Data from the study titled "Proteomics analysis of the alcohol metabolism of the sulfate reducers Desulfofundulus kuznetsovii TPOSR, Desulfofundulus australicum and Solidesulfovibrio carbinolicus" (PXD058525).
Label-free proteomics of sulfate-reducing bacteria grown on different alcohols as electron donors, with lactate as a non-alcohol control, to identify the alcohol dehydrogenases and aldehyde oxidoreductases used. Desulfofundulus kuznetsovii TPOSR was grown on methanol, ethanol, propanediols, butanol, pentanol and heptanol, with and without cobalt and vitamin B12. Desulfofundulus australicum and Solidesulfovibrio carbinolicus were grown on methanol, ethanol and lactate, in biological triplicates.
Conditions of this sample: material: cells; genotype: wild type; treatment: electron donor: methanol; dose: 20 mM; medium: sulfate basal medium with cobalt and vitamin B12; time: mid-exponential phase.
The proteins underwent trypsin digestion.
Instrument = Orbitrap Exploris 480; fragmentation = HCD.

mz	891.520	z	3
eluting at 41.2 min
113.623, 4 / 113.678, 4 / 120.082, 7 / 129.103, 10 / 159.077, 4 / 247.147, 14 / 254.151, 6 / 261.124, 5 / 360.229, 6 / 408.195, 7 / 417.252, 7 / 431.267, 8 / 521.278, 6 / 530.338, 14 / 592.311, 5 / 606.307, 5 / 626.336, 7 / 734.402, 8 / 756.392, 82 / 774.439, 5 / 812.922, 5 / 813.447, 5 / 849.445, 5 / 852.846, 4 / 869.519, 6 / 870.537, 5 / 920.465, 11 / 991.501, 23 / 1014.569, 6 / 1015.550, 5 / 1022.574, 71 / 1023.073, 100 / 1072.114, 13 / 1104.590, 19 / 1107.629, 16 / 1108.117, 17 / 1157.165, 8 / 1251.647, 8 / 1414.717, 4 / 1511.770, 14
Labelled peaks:
- y20^2+ 13C, 1023.073
- y20^2+, 1022.574
- y22^2+, 1107.629
- b5, 530.338
- b2, 247.147
- y21^2+, 1072.114
- y23^2+, 1157.165
- internal FIVA, 431.267
- immonium F, 120.082
- b3, 360.229
- y9, 869.519
Best hit: VFIVAVPTPINANRVPDLGPLVGASR
Probability correct: 60%
Precursor neutral mass: 2671.538 Da